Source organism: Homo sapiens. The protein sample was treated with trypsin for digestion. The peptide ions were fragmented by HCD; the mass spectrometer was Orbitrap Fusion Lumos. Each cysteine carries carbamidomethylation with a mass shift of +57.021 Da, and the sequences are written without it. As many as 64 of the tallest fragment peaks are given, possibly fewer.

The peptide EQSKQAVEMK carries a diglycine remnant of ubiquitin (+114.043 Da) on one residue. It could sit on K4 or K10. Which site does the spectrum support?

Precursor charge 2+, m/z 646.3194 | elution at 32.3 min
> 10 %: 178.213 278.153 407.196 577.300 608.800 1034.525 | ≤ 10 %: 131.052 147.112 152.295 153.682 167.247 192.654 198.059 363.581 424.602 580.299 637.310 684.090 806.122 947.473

Take y2+ at 278.153, y3+ at 407.196 and y5+ at 577.300: this evidence fits K4 and not K10. EQSK[GG]QAVEMK, modified at K4.

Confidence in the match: firm, 99%
Peak labels:
mz,ion
147.112,y1+
278.153,y2+
407.196,y3+
577.300,y5+
1034.525,y8+
637.310,precursor-H2O++